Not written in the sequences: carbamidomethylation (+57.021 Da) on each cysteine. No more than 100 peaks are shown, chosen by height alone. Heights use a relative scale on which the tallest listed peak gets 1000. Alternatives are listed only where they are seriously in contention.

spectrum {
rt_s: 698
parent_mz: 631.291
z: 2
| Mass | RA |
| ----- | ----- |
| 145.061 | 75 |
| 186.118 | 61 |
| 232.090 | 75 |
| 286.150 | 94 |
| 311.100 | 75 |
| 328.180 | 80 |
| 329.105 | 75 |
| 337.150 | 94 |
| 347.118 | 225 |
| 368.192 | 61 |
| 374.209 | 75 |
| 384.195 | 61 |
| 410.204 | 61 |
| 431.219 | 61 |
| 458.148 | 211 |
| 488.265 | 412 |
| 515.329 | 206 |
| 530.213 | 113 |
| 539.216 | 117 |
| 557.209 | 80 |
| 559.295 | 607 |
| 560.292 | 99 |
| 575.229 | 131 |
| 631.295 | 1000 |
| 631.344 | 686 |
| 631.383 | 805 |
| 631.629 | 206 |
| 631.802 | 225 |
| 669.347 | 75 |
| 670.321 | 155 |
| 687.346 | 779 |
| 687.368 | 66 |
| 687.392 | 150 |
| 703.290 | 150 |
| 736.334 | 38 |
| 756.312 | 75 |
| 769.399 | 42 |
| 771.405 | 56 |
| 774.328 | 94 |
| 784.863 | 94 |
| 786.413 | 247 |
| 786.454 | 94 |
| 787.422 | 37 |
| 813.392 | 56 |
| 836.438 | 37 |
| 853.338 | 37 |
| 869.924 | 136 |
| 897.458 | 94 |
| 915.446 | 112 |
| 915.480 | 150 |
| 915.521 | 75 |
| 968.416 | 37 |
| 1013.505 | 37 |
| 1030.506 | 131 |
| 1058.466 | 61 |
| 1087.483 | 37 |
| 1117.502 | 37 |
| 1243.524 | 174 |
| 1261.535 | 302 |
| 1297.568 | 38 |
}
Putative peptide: SGSDEVQAGQQR
Chance of being right: 99%
PTMs: none; Chemical formula: C48H80N18O22; Monoisotopic mass: 1260.5695 Da; Matched intensity: 50%; Source protein: Complement C3 (C3, P01027); Position in protein: 1571-1582; Species: Mus musculus; Residues the ladder does not order: S1-G2, G9-Q11
Peak labels: 631.295 precursor++, 687.346 y6, 559.295 y5, 488.265 y4, 786.413 y7, 347.118 b4, 458.148 b5-H2O, 670.321 y6-NH3, 703.290 b7, 915.480 y8, 1030.506 y9, 575.229 b6, 286.150 y2-NH3, 774.328 b8, 897.458 y8-H2O, 145.061 b2, 232.090 b3, 329.105 b4-H2O, 756.312 b8-H2O, 769.399 y7-NH3, 787.422 y7 13C, 1087.483 b11, 1117.502 y10

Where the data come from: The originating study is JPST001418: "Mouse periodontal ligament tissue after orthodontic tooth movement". The sample derives from Mus musculus. The sample: strain: C57BL/6J; material: periodontal ligament, distal side (tension); treatment: orthodontic tooth movement (Ni-Ti coil spring, 25 gf); time: 14 days. The peptides come from proteins digested with trypsin. What were the spectra measured on? TripleTOF 5600.